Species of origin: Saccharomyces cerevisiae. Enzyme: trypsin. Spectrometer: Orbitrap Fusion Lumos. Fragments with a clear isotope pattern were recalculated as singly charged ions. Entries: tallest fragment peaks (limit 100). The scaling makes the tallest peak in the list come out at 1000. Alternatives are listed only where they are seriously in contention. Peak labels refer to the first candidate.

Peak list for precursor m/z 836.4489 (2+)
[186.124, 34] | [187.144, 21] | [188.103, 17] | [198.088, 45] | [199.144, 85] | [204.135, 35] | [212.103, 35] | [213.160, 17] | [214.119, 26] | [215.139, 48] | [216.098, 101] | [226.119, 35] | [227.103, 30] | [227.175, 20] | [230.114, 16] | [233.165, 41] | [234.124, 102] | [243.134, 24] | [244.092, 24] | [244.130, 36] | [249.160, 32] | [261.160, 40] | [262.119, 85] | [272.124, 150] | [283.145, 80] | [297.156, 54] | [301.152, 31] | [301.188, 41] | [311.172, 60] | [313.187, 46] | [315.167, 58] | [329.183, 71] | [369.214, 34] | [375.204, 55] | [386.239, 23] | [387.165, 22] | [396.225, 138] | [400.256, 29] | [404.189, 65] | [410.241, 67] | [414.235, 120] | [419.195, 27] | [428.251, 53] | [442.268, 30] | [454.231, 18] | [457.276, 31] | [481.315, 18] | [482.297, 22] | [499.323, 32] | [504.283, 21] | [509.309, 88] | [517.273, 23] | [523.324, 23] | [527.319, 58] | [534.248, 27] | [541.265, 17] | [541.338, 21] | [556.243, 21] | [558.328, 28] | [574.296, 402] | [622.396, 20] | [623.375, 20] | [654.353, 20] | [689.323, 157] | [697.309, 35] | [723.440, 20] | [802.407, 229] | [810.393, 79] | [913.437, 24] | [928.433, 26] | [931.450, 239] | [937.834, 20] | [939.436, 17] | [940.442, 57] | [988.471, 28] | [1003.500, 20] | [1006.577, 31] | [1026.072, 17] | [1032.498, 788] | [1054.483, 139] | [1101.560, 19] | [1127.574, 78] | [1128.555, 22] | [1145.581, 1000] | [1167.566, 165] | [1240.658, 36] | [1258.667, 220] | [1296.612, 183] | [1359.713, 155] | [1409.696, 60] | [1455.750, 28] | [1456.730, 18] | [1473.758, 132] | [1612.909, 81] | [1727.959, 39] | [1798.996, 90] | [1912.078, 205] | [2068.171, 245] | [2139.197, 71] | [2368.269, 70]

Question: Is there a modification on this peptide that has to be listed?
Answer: Negative.

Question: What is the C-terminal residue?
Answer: R, that is, arginine.

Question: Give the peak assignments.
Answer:
internal VN-28: 186.12
internal TL-28: 187.14
internal NT-28: 188.10
internal NT-18: 198.09
b2: 199.14
internal VN: 214.12
internal TL: 215.14
internal NT: 216.10
internal LL: 227.18
internal EL: 243.13
internal VNT-18: 297.16
internal NTL-18: 311.17
b3: 313.19
internal VNT: 315.17
internal NTL: 329.18
a4: 386.24
y3-17: 387.17
b4-18: 396.23
y3: 404.19
b4: 414.24
internal VNTL: 428.25
internal NTLL: 442.27
a5: 499.32
b5-18: 509.31
y4: 517.27
b5: 527.32
y5: 574.30
b6-18: 622.40
b6-17: 623.38
y6: 689.32
b7-18: 723.44
y7: 802.41
y8-18: 913.44
y8: 931.45
y9: 1032.50
y10-18: 1127.57
y10-17: 1128.56
y10: 1145.58
y11-18: 1240.66
y11: 1258.67
y12: 1359.71
y13-18: 1455.75
y13-17: 1456.73
y13: 1473.76

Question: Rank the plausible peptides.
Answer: VVNTLLTELDGLNDR, 0.99